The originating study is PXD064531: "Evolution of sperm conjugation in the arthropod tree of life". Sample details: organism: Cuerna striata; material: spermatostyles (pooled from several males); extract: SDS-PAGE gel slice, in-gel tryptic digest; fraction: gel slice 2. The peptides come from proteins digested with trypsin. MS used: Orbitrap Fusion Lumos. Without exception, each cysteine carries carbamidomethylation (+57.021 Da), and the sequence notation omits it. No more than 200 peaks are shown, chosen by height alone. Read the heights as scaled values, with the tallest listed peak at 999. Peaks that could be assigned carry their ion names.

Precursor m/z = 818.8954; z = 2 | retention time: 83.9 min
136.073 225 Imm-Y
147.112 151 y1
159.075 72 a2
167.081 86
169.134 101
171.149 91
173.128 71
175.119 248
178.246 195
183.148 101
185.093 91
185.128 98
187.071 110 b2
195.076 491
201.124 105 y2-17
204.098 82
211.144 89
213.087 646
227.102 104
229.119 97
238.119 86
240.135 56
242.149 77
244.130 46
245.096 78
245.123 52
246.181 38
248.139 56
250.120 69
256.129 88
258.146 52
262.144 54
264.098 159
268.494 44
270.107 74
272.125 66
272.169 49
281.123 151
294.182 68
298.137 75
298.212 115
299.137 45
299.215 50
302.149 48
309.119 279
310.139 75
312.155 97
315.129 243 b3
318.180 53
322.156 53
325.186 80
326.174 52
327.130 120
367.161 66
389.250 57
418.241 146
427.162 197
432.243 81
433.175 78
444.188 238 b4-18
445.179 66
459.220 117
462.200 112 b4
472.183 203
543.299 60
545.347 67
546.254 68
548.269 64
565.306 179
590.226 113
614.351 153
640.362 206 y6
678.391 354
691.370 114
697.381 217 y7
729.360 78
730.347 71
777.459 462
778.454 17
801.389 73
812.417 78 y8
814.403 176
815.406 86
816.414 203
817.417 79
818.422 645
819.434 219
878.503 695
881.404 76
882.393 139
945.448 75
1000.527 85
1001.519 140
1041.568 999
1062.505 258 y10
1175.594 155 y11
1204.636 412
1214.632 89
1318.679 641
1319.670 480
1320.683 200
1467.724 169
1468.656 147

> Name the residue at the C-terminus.
K (lysine).

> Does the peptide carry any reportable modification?
Negative.

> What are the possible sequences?
DAQFISYDGPPDLAK [99%]